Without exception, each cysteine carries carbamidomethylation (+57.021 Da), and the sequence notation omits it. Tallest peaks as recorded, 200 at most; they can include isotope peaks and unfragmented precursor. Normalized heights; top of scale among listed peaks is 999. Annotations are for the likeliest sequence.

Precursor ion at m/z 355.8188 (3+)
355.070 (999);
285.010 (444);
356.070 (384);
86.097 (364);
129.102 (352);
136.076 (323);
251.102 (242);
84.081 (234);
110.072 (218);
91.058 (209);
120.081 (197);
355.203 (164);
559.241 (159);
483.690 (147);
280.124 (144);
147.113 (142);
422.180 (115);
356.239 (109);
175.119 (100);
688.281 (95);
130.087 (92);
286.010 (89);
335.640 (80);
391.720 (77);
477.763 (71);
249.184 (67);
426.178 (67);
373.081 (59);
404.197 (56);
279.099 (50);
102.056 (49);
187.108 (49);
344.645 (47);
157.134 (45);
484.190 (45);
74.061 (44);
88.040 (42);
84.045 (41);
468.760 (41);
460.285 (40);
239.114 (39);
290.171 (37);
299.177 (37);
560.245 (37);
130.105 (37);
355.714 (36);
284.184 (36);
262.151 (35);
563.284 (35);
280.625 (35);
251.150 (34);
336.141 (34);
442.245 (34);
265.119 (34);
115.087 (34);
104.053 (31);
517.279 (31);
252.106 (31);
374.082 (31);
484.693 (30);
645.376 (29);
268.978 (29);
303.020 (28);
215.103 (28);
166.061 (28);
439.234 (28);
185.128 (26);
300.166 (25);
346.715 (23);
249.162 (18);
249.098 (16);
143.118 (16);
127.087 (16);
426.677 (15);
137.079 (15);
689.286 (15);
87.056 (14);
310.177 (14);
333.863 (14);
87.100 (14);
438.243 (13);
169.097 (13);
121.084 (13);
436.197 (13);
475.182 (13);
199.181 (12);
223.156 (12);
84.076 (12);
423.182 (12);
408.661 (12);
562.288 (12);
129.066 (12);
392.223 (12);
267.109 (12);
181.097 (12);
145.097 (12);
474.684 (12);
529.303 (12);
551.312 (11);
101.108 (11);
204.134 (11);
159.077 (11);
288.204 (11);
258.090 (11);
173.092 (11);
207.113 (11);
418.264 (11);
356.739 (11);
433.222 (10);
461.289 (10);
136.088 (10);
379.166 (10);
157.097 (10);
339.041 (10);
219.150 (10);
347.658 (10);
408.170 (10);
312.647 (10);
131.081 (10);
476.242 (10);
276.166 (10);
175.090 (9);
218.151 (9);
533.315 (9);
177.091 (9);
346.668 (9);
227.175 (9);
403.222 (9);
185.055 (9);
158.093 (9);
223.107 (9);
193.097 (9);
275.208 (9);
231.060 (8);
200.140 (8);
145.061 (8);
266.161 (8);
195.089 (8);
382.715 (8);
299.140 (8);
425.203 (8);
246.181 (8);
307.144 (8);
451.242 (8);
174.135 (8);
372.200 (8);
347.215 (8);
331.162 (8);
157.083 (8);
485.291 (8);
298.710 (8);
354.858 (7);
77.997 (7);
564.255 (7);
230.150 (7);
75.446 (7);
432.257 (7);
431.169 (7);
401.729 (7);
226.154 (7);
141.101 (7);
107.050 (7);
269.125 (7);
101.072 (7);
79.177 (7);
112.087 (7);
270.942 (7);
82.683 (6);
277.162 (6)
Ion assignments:
84.05,immonium E-18
88.04,immonium D
102.06,immonium E
110.07,immonium H
112.09,immonium R-17
136.08,immonium Y
137.08,immonium Y iso1
158.09,y1-17
175.12,y1
187.11,a2
215.10,b2
262.15,y2
280.12,y4^2
280.63,y4^2 iso1
335.64,y5-18^2
336.14,y5-18^2 iso1
344.65,y5^2
422.18,y3
423.18,y3 iso1
426.18,y6^2
426.68,y6^2 iso1
474.68,y7-18^2
475.18,y7-17^2
483.69,y7^2
484.19,y7^2 iso1
484.69,y7^2 iso2
559.24,y4
560.25,y4 iso1
688.28,y5
689.29,y5 iso1
Leading candidate: VDYEHCSR
Confidence: near certain
PTMs: only the fixed ones
Molecular formula: C43H64N14O16S
Mass error: +0.0 ppm
Bond coverage: 7 of 7
Source protein: Chymotrypsin-like elastase family member 3B (CELA3B, P08861)
Location: 183-190
Neutral mass: 1064.435 Da
Peptide ends: one end was not made by the enzyme

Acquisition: Digestion was done with trypsin.